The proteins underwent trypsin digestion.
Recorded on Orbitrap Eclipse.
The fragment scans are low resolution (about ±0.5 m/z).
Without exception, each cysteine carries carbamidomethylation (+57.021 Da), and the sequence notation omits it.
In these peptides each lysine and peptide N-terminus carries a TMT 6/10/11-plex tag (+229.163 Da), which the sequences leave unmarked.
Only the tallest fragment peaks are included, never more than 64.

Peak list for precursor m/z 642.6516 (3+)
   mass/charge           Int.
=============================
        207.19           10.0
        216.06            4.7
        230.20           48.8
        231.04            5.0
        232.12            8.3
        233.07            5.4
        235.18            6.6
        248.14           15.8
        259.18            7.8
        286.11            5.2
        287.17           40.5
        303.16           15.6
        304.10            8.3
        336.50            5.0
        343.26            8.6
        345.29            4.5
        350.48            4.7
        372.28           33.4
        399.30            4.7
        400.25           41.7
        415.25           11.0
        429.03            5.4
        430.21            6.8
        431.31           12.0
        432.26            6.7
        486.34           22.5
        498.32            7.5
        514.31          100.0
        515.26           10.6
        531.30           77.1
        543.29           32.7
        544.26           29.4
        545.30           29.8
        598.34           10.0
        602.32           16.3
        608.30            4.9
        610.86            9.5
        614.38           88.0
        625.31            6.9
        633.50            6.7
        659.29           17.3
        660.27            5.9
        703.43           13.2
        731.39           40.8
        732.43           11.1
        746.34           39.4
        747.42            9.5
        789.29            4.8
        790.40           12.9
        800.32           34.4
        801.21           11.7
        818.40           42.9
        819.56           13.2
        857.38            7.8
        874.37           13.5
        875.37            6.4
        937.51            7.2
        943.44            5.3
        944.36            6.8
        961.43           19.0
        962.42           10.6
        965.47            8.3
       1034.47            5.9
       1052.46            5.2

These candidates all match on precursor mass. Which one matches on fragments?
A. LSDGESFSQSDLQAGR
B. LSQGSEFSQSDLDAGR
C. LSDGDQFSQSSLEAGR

Which one? A, LSDGESFSQSDLQAGR.

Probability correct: 0.99
Fragment ions: 232.12 [y2], 303.16 [y3], 431.31 [y4], 216.06 [y4++], 544.26 [y5], 659.29 [y6], 746.34 [y7], 874.37 [y8], 961.43 [y9], 598.34 [y11++], 343.26 [b1], 430.21 [b2], 545.30 [b3], 602.32 [b4], 731.39 [b5], 818.40 [b6], 965.47 [b7], 1052.46 [b8], 286.11 [y3-NH3], 857.38 [y8-NH3], 943.44 [y9-H2O], 800.32 [b6-H2O], 1034.47 [b8-H2O], 625.31 [b10-H2O++], 790.40 [a6], 937.51 [a7], 660.27 [y6 isotope], 732.43 [b5 isotope], 747.42 [y7 isotope], 801.21 [b6-H2O isotope], 819.56 [b6 isotope], 875.37 [y8 isotope], 962.42 [y9 isotope]